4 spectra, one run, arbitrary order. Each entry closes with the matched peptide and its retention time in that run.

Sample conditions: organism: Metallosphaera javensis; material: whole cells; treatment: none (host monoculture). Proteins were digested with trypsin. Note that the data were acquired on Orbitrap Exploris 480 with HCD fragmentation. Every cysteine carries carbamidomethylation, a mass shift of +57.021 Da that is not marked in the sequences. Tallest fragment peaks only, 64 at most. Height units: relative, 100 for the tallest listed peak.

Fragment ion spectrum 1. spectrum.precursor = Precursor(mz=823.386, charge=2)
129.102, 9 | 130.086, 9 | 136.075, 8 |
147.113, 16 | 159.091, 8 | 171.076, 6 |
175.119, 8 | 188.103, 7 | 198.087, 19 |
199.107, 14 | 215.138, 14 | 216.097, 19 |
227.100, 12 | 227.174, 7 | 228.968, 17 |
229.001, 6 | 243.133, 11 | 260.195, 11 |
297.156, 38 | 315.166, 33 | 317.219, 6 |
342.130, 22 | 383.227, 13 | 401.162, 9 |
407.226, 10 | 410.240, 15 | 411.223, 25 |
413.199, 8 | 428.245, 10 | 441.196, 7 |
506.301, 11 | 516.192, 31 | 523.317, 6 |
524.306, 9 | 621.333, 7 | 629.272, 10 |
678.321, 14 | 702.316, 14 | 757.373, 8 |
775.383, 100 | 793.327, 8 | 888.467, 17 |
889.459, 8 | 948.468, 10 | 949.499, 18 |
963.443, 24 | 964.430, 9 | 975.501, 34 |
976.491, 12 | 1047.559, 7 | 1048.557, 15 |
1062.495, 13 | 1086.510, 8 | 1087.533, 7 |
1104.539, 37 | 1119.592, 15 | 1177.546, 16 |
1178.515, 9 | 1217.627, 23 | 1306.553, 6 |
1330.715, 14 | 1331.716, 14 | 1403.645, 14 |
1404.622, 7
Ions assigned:
mz,ion
147.113,y1
678.321,y5
793.327,y6
963.443,y8
1062.495,y9
1177.546,y10
1403.645,y12
702.316,y12++
243.133,b2
129.102,y1-H2O
130.086,y1-NH3
215.138,a2
159.091,immonium W
Proposed peptide: LEPEDVGLDWDETK
How sure: 90%
Could also be: LEPEDVGLEWDDTK, probability 10%
RT: 59.0 min

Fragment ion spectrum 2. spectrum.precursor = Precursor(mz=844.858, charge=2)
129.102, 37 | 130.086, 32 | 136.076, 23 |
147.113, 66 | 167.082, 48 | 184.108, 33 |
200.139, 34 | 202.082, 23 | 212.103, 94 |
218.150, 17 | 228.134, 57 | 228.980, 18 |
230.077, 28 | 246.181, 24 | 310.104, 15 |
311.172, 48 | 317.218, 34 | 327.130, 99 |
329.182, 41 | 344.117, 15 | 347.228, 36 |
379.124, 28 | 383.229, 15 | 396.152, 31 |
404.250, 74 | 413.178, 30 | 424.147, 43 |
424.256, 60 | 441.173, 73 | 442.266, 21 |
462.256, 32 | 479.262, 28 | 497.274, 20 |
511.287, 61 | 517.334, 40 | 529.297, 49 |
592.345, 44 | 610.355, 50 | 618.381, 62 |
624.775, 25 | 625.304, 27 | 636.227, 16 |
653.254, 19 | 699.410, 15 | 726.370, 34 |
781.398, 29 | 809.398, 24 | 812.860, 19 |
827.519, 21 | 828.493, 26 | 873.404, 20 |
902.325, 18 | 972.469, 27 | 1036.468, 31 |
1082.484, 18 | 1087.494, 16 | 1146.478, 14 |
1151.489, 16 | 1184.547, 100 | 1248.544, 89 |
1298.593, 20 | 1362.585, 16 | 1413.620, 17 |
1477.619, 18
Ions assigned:
mz,ion
147.113,y1
246.181,y2
347.228,y3
462.256,y4
726.370,y6
873.404,y7
1036.468,y8
1151.489,y9
1248.544,y10
624.775,y10++
1362.585,y11
1477.619,y12
212.103,b2
327.130,b3
441.173,b4
653.254,b6
129.102,y1-H2O
130.086,y1-NH3
809.398,y7-CH4SO
972.469,y8-CH4SO
1087.494,y9-CH4SO
1184.547,y10-CH4SO
1298.593,y11-CH4SO
1413.620,y12-CH4SO
310.104,b3-NH3
424.147,b4-NH3
636.227,b6-NH3
184.108,a2
413.178,a4
812.860,parent-CH4SO++
344.117,int(NDN)
136.076,immonium Y
Proposed peptide: PNDNPDYM(+15.99)TYDTVK
How sure: 99%
RT: 31.6 min

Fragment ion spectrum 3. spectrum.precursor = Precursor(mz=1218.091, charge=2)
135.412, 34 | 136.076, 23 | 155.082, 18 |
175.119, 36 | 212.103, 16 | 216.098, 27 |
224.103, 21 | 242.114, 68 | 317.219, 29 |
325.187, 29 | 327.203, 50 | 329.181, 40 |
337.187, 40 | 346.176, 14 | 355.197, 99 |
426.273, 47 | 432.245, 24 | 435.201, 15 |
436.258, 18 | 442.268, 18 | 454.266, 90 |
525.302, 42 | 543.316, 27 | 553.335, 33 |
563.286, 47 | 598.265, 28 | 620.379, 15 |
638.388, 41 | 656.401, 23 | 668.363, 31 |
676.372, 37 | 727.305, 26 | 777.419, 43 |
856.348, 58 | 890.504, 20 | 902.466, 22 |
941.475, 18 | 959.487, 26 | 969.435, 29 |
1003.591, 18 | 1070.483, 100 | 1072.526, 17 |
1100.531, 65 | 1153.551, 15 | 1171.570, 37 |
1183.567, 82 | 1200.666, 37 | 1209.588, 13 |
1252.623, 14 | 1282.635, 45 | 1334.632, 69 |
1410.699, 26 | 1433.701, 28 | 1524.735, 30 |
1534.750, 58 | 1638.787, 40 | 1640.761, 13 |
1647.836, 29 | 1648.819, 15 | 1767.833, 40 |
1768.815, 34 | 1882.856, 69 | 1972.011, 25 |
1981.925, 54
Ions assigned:
mz,ion
175.119,y1
435.201,y3
598.265,y4
727.305,y5
856.348,y6
969.435,y7
1070.483,y8
1183.567,y9
1282.635,y10
1410.699,y11
1524.735,y12
1638.787,y13
1767.833,y14
1882.856,y15
1981.925,y16
155.082,b2
242.114,b3
355.197,b4
454.266,b5
553.335,b6
668.363,b7
1153.551,b11
1252.623,b12
224.103,b3-H2O
337.187,b4-H2O
436.258,b5-H2O
327.203,a4
426.273,a5
1209.588,parent-NH3++
442.268,int(QVIT)
136.076,immonium Y
Proposed peptide: PGSLVVDENNQVITIEEYMER
How sure: 99%
RT: 72.7 min

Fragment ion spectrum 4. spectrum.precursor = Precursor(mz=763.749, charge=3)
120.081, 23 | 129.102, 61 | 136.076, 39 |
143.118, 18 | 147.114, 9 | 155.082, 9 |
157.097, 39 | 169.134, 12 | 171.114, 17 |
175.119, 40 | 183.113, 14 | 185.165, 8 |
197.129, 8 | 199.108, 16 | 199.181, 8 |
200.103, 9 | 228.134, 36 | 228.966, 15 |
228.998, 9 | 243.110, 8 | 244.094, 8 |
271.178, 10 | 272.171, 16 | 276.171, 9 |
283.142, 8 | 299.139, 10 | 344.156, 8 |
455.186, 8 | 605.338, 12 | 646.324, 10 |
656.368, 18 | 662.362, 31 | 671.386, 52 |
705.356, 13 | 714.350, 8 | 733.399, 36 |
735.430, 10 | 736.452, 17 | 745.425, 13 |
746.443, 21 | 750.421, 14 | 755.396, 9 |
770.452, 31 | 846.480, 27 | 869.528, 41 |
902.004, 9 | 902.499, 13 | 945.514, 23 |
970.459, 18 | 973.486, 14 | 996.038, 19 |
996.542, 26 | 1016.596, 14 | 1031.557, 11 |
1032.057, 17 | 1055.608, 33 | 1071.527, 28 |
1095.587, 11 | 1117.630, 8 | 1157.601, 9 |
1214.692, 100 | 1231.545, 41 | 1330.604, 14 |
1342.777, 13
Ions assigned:
mz,ion
175.119,y1
605.338,y5
662.362,y6
733.399,y7
846.480,y8
1016.596,y10
1117.630,y11
1214.692,y12
1342.777,y13
745.425,y14++
902.004,y18++
945.514,y19++
996.038,y20++
1031.557,y21++
1095.587,y23++
157.097,b2
228.134,b3
129.102,a2
143.118,int(GI-CO)
155.082,int(GP)
171.114,int(GI)
199.108,int(PT)
200.103,int(QA)
243.110,int(GGQ)
276.171,int(FK)
120.081,immonium F
136.076,immonium Y
902.499,y18++ M+1
996.542,y20++ M+1
1032.057,y21++ M+1
Proposed peptide: VGAATSGGQAFKPTGILAGPYAVR
How sure: 99%
RT: 50.3 min